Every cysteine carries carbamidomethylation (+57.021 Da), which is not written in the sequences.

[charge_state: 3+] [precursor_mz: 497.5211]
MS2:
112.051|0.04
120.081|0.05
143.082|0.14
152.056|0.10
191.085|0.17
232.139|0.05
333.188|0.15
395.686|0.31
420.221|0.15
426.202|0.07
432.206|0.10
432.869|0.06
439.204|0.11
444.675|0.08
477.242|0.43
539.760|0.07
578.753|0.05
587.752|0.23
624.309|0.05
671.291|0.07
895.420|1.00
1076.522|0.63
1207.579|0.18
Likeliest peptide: SMS(+79.97)RTGS(+79.97)FGSTGR 0.50; or SMS(+79.97)RT(+79.97)GSFGSTGR 0.25; or SMSRT(+79.97)GS(+79.97)FGSTGR 0.15
Positional isomers that this scan does not fully resolve.
Source protein: N-myc downstream regulated (A0A913X1D2); Taxon: Exaiptasia diaphana; Measured neutral mass: 1489.541 Da
Peak annotations (best match):
120.081: imm. F
191.085: a2
232.139: y2
333.188: y3
420.221: y4
426.202: y9-H3PO4++
477.242: y5
587.752: y11-H3PO4++
624.309: y6

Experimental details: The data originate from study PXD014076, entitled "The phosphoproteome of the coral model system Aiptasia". The sample derives from Exaiptasia diaphana. Conditions of this sample: material: whole anemones; extract: TiO2 phosphopeptide enrichment after high pH fractionation. Proteolytic enzyme: trypsin. Charge deconvolution was applied to those fragments whose charge was readable.